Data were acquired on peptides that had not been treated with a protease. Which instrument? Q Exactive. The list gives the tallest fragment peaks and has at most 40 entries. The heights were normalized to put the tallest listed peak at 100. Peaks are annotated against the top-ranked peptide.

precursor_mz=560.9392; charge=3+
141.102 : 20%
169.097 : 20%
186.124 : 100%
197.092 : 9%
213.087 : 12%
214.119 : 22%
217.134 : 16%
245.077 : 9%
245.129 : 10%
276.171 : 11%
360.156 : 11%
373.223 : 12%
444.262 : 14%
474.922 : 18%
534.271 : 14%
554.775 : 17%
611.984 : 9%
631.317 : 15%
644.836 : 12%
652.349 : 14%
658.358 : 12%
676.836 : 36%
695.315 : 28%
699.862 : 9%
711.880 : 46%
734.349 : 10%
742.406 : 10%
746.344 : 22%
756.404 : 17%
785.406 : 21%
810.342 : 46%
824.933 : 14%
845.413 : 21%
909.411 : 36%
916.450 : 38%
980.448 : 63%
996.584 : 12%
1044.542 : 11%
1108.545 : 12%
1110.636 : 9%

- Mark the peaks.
  a2 at 186.124, y9 at 980.448, y7 at 810.342, y9-CH4SO at 916.450, y12++ at 676.836, y8 at 909.411, y6 at 695.315, b2 at 214.119, y7-CH4SO at 746.344, y8-CH4SO at 845.413, y10++ at 554.775, int PF-CO at 217.134, y6-CH4SO at 631.317, int PFKA at 444.262, int PFKAVD at 658.358, y12-CH4SO++ at 644.836, int PFK at 373.223, y10 at 1108.545, int DP at 213.087, int FK at 276.171, y10-CH4SO at 1044.542, int DPF at 360.156, y13++ at 734.349, int PF at 245.129, b2-NH3 at 197.092

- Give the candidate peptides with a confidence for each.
  1. NVDPFKAVDTNRASM(ox), 99%